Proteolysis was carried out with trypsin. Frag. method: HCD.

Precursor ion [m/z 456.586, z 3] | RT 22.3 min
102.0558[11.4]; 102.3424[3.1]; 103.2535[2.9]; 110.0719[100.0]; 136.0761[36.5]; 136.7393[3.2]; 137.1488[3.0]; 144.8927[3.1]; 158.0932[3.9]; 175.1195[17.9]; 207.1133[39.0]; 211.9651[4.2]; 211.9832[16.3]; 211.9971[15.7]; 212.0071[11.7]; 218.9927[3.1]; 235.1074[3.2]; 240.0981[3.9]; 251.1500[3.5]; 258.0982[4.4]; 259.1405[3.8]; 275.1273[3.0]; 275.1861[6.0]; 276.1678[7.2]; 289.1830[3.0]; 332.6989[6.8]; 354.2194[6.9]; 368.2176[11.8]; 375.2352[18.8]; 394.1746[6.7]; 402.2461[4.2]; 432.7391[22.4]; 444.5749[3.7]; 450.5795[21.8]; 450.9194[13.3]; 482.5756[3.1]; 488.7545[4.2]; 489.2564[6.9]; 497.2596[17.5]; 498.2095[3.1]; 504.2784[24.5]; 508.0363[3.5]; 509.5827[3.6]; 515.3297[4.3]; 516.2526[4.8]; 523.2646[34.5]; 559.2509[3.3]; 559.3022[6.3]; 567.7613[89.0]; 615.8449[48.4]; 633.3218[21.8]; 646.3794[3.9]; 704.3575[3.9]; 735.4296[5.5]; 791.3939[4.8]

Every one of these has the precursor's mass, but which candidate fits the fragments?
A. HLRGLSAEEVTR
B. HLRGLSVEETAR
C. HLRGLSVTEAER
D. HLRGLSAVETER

Option A, HLRGLSAEEVTR.

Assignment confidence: 99%
Peak identities: E immonium = 102.0558 | H immonium = 110.0719 | y1-17 = 158.0932 | y1 = 175.1195 | b2 = 251.1500 | y2-17 = 259.1405 | y2 = 276.1678 | b5(2+) = 289.1830 | b6(2+) = 332.6989 | b7(2+) = 368.2176 | y3 = 375.2352 | b8(2+) = 432.7391 | p-18(3+) = 450.5795 | b9(2+) = 497.2596 | y4 = 504.2784 | y10(2+) = 559.3022 | y11(2+) = 615.8449 | y5 = 633.3218 | b6-18 = 646.3794 | y6 = 704.3575 | b7 = 735.4296 | y7 = 791.3939